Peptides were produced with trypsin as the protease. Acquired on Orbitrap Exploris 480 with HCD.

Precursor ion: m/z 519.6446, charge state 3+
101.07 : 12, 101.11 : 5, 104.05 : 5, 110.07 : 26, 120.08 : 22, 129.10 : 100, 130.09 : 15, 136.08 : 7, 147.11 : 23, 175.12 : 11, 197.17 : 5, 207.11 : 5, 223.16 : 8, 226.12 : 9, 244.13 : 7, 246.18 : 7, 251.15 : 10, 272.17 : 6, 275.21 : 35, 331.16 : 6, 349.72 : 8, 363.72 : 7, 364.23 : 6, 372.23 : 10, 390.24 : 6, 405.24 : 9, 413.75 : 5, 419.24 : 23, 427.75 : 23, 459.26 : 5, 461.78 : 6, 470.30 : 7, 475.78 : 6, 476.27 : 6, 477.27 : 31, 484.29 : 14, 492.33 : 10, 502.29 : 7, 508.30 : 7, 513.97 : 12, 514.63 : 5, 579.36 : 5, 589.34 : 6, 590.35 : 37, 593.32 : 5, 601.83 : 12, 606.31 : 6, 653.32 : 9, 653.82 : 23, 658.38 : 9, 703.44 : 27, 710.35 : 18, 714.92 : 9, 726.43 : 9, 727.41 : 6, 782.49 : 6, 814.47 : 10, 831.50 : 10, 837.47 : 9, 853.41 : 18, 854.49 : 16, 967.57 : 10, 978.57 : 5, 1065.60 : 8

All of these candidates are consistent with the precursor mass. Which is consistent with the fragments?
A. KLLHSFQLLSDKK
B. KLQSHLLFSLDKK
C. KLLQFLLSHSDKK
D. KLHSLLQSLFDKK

(A)

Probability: 0.99
Fragment matches: 101.07 imm. Q, 101.11 a(1), 110.07 imm. H, 120.08 imm. F, 129.10 y(1)-H2O, 130.09 y(1)-NH3, 147.11 y(1), 223.16 int. LH-CO, 244.13 int. DK, 251.15 int. LH, 275.21 y(2), 331.16 int. SDK, 363.72 b(6)²⁺, 364.23 int. LLH, 390.24 y(3), 419.24 b(7)-NH3²⁺, 427.75 b(7)²⁺, 459.26 y(4)-H2O, 475.78 b(8)-NH3²⁺, 477.27 y(4), 484.29 b(8)²⁺, 492.33 b(4), 513.97 p-NH3³⁺, 579.36 b(5), 590.35 y(5), 593.32 y(10)-NH3²⁺, 601.83 y(10)²⁺, 658.38 y(11)²⁺, 703.44 y(6), 714.92 y(12)²⁺, 726.43 b(6), 814.47 y(7)-NH3, 831.50 y(7), 837.47 b(7)-NH3, 854.49 b(7), 967.57 b(8), 978.57 y(8), 1065.60 y(9)